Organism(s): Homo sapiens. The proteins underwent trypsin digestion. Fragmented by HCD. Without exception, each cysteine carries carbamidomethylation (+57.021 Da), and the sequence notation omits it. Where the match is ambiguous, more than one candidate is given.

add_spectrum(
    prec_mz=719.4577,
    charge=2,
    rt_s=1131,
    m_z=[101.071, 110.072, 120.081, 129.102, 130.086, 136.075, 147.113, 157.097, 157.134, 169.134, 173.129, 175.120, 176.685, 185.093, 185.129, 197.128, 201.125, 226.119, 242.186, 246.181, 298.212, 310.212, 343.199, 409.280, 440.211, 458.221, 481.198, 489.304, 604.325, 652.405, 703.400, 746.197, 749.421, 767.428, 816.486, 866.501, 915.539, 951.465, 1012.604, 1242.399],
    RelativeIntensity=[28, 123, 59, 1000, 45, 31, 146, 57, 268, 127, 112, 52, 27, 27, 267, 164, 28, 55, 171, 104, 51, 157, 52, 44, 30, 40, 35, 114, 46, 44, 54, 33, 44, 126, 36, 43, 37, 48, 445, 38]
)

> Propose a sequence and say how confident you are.
AIIKPVIVDKDVK
Estimated probability: 0.99
Runners-up: none found

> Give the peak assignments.
y(1)-H2O: 129.102
y(9): 1012.604
a(2): 157.134
b(2): 185.129
int(PVI): 310.212
y(1): 147.113
y(4): 489.304
y(2): 246.181
y(6): 703.400
y(3)-H2O: 343.199
b(3): 298.212
y(5): 604.325
y(1)-NH3: 130.086
b(4)-NH3: 409.280
int(PVIVDK): 652.405
int(VDKD): 458.221
y(7): 816.486

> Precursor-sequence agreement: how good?
The error is +2.9 ppm relative to the theoretical m/z of 719.4556.